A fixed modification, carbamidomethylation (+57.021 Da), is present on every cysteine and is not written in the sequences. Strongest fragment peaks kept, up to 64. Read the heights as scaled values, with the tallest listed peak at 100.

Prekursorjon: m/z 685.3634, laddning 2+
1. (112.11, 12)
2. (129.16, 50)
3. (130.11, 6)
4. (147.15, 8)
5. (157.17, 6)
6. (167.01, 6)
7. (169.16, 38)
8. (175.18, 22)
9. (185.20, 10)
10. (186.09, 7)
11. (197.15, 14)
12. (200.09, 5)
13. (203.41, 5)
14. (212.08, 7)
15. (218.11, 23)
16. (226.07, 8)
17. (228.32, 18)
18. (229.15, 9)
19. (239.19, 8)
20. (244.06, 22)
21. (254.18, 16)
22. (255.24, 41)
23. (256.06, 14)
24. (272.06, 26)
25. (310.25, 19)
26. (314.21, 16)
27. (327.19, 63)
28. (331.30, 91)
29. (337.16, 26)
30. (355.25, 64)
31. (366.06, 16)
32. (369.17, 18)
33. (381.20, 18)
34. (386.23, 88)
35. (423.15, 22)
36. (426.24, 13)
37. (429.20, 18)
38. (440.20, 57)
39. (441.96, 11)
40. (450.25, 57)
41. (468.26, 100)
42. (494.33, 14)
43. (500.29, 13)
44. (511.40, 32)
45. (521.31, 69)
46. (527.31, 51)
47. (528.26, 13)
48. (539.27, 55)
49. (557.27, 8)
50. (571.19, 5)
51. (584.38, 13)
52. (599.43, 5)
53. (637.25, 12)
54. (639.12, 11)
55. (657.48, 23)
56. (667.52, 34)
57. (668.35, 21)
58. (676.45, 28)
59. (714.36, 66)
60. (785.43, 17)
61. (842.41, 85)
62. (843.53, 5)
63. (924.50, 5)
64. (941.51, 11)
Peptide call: KGQDVGAPNGALSR [high, 99%]
Error: +0.9 ppm; Explained intensity: 22%; Cleavages seen: 6 of 13; Measured neutral mass: 1368.712 Da; Order taken from the database: K1-Q3, P8-S13
Ions assigned: 175.18 is y1, 714.36 is y7, 785.43 is y8, 842.41 is y9, 941.51 is y10, 314.21 is b3, 429.20 is b4, 157.17 is y1-H2O, 244.06 is y2-H2O, 599.43 is y6-H2O, 169.16 is b2-NH3, 500.29 is a5, 557.27 is a6, 676.45 is precursor-H2O++, 843.53 is y9 13C

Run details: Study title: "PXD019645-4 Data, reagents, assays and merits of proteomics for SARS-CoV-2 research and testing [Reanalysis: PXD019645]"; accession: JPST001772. Proteolysis was carried out with trypsin. Instrument of acquisition: Orbitrap Fusion Lumos. Fragment masses are of low resolution, good to about 0.5 m/z.